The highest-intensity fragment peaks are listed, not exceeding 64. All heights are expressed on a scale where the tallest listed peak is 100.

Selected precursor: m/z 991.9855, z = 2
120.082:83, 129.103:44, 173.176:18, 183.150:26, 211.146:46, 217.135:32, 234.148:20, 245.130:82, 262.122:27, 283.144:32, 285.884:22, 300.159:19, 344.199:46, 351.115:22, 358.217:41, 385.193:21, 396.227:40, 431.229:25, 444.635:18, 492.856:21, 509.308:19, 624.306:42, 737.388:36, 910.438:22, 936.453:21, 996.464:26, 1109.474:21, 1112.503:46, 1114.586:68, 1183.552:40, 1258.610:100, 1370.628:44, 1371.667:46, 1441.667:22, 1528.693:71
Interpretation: IPFVSAWADSGDIGGEFSK (prob. 90%)
Modifications: none
Molecular formula: C91H131N21O29
Monoisotopic mass: 1981.9422 Da
Error: +7.2 ppm
Matched intensity: 29%
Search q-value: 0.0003
Neutral mass: 1981.956 Da
Order taken from the database: I1-P2, V4-D12, G14-F17, S18-K19
Peak labels: 120.082 [imm(F)] | 129.103 [y1-18] | 183.150 [a2] | 211.146 [b2] | 234.148 [y2] | 344.199 [PFV internal] | 358.217 [b3] | 624.306 [y6] | 737.388 [y7]

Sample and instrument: Organism: Saccharomyces cerevisiae. Recorded for this sample: material: mitochondria; genotype: fmp40 deletion; method: Orbitrap Exploris 480, DDA positive mode. The enzyme used for digestion was trypsin. Fragmentation technique: HCD.